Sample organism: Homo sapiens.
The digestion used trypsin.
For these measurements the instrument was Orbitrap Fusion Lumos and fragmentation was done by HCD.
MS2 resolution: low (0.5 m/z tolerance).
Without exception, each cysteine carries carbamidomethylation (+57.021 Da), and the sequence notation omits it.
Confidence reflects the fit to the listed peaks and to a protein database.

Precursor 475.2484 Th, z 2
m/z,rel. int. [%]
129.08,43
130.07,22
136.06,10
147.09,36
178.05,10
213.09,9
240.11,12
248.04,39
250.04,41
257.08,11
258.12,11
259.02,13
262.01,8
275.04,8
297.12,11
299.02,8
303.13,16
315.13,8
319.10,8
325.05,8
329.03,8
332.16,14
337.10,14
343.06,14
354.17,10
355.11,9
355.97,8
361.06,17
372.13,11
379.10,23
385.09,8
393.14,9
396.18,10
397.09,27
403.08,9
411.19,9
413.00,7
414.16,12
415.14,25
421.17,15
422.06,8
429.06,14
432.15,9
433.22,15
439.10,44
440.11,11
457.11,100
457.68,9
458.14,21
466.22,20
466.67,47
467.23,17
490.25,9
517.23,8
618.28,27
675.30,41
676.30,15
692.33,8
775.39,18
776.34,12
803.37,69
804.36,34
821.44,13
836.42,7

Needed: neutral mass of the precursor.
948.482 Da = 2 × (m/z − 1.00728).

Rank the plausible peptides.
(+42.01)-AYRGQGQK
Confidence: 99%
Next best: none in contention

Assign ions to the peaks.
y1-18	129.08
imm. Y	136.06
y1	147.09
y2-17	258.12
b2-18 or y5^2	259.02
y2	275.04
y3-17	315.13
y3	332.16
b3-18	415.14
b3	433.22
p-18^2	466.67
b4	490.25
y5	517.23
b5	618.28
b6	675.30
b6 isotope	676.30
a7	775.39
b7	803.37
b7 isotope	804.36
y7	836.42

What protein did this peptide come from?
Small nuclear ribonucleoprotein E (SNRPE, P62304), residues 2 to 9.

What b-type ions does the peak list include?
b3, b4, b5, b6 and b7.

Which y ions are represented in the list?
y1, y2, y3, y5 and y7.

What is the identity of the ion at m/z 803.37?
At m/z 803.37: b7, corresponding to the first 7 residues (AYRGQGQ), charge 1+.